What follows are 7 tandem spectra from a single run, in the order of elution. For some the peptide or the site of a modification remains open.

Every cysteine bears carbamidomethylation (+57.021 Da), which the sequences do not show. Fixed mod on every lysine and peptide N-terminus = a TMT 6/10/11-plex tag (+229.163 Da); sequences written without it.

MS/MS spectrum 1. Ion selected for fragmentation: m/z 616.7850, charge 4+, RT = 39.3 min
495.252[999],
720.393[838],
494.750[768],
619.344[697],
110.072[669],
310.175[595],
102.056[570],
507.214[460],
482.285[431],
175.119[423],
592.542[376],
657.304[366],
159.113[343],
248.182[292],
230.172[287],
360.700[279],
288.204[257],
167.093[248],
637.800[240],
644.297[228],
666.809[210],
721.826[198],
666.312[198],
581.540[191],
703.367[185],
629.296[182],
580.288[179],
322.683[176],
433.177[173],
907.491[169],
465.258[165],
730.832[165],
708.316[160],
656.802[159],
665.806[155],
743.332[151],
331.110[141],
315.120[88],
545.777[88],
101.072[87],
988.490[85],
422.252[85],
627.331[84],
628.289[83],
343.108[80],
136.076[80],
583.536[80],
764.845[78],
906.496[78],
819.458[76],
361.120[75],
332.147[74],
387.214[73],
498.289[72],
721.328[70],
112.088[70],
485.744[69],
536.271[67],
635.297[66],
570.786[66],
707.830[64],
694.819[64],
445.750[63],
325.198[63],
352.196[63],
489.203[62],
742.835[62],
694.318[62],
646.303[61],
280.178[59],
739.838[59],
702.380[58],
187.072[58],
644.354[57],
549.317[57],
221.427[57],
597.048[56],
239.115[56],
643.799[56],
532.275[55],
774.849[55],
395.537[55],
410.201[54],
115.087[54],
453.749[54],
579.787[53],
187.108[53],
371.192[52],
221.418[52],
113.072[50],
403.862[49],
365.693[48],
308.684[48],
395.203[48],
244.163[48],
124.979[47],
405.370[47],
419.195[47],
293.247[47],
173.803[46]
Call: none found

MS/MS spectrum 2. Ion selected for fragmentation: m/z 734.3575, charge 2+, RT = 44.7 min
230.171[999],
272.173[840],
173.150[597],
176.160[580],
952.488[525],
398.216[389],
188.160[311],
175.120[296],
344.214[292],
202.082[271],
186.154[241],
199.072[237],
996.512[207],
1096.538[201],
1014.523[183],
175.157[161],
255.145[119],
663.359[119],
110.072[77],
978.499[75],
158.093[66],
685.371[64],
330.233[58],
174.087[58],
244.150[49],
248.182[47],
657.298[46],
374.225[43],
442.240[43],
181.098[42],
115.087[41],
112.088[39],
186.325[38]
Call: NTADHDESPPR (50%)
Peak identities:
- 175.120: y1+ +R
- 272.173: y2+ +P
- 344.214: b1+ +N
- 158.093: y1-NH3+
- 255.145: y2-NH3+
- 110.072: immonium H
- 112.088: immonium R-NH3
- 230.171: tag ion

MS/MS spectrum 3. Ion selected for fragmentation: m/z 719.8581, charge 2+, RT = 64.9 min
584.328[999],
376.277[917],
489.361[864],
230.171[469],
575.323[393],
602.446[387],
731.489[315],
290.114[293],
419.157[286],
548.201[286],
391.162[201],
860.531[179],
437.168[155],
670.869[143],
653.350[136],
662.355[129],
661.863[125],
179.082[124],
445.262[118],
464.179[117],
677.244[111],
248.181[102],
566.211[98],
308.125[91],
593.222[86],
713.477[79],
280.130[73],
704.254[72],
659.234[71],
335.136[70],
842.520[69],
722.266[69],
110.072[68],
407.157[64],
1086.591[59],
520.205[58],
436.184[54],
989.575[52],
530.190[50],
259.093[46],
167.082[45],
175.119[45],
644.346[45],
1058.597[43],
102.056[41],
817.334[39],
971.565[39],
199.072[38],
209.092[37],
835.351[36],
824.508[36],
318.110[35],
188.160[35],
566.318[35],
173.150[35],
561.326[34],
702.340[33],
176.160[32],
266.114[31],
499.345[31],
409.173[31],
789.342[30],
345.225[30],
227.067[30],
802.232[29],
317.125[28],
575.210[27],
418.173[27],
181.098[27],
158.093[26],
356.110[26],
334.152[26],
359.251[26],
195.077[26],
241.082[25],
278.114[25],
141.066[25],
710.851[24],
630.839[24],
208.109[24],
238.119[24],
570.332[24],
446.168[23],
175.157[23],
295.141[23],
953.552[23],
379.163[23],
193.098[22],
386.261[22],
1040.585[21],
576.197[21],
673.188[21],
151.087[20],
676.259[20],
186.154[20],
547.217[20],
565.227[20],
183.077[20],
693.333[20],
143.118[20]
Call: unknown

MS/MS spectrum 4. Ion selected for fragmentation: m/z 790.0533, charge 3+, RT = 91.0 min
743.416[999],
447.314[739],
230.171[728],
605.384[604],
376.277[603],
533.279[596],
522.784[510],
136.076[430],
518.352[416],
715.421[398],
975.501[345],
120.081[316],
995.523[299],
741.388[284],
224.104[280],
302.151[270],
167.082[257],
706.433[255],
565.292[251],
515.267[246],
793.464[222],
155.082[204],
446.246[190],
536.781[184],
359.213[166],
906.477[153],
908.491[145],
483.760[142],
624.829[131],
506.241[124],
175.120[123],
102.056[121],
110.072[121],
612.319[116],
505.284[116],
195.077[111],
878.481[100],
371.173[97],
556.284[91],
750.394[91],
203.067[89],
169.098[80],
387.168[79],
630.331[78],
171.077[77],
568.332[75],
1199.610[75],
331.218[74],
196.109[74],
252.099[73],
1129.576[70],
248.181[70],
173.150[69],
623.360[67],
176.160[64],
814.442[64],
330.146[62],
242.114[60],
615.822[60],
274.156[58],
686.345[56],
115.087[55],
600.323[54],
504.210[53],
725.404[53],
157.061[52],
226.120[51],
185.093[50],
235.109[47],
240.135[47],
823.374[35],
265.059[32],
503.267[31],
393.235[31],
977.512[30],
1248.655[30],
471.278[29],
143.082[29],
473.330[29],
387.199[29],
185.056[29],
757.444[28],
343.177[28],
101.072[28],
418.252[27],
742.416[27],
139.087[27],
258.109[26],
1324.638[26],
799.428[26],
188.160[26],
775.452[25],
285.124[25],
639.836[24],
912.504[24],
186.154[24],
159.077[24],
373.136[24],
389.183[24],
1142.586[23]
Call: unassigned

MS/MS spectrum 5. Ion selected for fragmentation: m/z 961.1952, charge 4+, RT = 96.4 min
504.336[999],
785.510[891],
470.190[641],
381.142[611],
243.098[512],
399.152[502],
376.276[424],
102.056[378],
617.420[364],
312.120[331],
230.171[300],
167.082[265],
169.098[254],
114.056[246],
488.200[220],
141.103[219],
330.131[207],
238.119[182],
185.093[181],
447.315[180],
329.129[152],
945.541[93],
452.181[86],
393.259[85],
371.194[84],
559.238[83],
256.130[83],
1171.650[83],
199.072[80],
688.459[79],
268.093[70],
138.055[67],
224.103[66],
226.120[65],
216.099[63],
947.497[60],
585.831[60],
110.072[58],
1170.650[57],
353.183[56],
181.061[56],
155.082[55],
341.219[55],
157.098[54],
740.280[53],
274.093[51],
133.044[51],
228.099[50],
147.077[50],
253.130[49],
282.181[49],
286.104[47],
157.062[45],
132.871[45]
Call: not identified

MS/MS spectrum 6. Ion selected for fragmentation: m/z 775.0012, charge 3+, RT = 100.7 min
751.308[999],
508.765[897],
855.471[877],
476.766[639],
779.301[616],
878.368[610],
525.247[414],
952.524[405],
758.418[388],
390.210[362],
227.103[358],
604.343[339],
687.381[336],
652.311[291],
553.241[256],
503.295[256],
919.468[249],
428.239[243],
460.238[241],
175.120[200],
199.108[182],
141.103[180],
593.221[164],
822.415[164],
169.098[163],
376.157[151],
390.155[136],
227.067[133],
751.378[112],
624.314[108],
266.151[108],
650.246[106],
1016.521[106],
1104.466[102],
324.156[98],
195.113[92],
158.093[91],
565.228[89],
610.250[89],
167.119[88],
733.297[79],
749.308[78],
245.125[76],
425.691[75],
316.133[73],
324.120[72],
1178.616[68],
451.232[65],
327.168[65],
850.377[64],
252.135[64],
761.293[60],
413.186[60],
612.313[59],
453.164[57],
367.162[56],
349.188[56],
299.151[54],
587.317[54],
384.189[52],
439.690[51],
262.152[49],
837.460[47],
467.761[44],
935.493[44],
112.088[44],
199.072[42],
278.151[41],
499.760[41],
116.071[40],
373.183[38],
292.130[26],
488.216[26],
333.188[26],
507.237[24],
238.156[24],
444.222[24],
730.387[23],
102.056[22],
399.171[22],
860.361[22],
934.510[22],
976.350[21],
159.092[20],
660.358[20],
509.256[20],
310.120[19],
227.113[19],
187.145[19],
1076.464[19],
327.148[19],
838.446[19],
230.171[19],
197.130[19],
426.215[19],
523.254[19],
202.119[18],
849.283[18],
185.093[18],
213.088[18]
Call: no peptide assigned

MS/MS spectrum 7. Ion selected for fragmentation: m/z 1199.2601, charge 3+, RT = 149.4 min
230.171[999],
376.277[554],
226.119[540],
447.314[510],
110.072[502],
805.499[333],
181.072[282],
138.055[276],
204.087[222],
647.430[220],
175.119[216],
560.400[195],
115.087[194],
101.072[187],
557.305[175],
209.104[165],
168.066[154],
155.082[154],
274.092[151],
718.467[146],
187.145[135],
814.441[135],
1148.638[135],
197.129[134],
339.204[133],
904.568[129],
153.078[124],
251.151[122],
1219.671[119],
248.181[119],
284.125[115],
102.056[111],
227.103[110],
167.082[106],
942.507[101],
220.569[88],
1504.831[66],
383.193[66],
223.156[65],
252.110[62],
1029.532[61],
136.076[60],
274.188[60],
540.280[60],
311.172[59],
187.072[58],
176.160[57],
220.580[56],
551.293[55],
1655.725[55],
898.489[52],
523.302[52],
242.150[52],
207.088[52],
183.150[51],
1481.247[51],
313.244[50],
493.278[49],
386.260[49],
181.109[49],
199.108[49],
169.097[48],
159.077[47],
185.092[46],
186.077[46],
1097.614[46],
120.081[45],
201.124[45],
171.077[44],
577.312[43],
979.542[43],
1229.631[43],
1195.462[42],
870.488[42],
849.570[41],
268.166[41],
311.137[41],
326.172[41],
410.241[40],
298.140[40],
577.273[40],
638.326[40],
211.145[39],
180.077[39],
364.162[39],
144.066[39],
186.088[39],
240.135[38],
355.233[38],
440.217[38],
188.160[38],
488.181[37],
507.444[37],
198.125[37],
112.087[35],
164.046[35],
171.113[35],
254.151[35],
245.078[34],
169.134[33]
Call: unknown

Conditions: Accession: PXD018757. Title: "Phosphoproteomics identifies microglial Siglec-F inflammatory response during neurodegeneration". Taxonomy: Mus musculus. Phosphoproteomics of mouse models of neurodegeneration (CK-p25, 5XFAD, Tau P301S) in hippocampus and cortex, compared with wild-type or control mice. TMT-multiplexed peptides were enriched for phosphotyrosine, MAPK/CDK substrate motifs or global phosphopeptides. Experimental condition: method: TMT labelled, phosphopeptide enrichment, LC-MS/MS. Proteins were cut into peptides with trypsin. Ion dissociation was performed by HCD.